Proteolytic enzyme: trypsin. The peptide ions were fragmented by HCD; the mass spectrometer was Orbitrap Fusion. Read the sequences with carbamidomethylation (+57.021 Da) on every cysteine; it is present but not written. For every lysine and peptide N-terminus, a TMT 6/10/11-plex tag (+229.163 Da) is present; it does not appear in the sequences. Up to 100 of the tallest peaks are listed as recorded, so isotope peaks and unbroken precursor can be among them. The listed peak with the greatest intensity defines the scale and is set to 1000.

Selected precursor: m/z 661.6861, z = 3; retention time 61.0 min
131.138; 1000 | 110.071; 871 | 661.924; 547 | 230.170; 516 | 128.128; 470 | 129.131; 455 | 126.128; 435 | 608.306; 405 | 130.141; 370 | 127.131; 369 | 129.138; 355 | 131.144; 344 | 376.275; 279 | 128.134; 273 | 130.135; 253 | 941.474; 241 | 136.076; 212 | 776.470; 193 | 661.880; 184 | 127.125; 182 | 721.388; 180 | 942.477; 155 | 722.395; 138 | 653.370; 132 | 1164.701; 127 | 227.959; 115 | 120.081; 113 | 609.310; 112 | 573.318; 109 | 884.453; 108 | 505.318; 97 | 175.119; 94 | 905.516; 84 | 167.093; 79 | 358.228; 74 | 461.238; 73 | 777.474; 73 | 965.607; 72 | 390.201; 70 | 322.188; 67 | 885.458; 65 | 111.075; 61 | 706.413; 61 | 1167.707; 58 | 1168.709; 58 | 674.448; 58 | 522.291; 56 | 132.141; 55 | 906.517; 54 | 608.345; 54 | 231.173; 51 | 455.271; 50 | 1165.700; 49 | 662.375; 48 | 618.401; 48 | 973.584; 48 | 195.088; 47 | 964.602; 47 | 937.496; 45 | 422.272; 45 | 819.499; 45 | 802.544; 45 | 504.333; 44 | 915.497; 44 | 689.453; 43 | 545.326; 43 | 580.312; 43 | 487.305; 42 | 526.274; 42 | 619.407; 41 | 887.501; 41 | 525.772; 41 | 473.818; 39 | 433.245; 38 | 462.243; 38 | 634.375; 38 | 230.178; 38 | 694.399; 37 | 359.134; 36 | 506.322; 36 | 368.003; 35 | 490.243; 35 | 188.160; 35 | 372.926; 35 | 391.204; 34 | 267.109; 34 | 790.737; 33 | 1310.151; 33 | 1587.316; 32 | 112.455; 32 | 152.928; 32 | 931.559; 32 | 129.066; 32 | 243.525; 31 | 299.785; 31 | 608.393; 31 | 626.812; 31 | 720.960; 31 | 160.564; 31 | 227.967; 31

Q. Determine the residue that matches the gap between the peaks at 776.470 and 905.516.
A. The spacing of 129.046 matches glutamate (E), whose residue mass is 129.043.

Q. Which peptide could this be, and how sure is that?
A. CAFIYGHEGTLEK (confidence 99%)

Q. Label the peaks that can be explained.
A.
  376.275 y1
  505.318 y2
  618.401 y3
  776.470 y5
  905.516 y6
  390.201 b1
  461.238 b2
  608.306 b3
  721.388 b4
  884.453 b5
  941.474 b6
  487.305 y2-H2O
  887.501 y6-H2O
  433.245 a2
  580.312 a3
  167.093 internal GH-CO
  195.088 internal GH
  267.109 internal HE
  110.071 imm H
  120.081 imm F
  136.076 imm Y
  230.170 whole tag
  126.128 reporter ion
  127.125 reporter ion
  127.131 reporter ion
  128.128 reporter ion
  128.134 reporter ion
  129.131 reporter ion
  129.138 reporter ion
  130.135 reporter ion
  130.141 reporter ion
  131.138 reporter ion
  131.144 reporter ion
  111.075 imm H iso1
  132.141 reporter ion iso1
  231.173 whole tag iso1
  391.204 b1 iso1
  462.243 b2 iso1
  506.322 y2 iso1
  609.310 b3 iso1
  722.395 b4 iso1
  777.474 y5 iso1
  885.458 b5 iso1
  906.517 y6 iso1
  942.477 b6 iso1